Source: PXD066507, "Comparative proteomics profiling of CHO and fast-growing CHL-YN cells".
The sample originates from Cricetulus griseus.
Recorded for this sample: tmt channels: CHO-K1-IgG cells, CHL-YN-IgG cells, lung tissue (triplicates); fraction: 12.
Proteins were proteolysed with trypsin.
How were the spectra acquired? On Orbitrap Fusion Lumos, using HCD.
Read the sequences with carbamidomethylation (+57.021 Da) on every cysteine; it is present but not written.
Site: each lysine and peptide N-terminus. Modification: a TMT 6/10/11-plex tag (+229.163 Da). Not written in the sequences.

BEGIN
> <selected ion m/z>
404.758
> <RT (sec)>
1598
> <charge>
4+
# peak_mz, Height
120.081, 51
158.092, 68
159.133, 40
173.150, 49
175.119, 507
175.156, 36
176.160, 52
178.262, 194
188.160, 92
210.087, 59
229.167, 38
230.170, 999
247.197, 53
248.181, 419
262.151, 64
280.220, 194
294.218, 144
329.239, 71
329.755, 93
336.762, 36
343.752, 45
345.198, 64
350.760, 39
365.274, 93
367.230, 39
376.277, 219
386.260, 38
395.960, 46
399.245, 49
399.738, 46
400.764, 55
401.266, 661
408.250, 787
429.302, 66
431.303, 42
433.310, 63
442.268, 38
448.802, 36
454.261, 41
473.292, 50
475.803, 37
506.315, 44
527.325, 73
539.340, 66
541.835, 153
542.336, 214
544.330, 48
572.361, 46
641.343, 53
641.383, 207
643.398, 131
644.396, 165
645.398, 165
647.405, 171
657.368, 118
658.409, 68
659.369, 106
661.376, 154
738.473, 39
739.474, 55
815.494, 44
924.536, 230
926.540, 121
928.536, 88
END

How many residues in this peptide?
It contains 8 residues.

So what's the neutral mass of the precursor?
M = (m/z − 1.00728) × 4 = 1615.003 Da.

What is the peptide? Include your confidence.
KVDPAKDR (confident)

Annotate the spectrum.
{"158.092": "y1-NH3", "175.119": "y1", "230.170": "cleaved tag", "294.218": "b1++", "343.752": "b2++", "399.245": "y5-H2O++", "399.738": "y5-NH3++", "401.266": "b3++", "408.250": "y5++", "539.340": "p+++", "544.330": "int(AKD)", "641.383": "int(DPAK)", "647.405": "y3", "815.494": "y5"}

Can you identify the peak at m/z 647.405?
That peak, m/z 647.405, is y3: the last 3 residues (KDR), charge 1+.

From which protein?
Growth arrest-specific protein 7 (Gas7, A0A9J7GCN3), residues 450 to 457.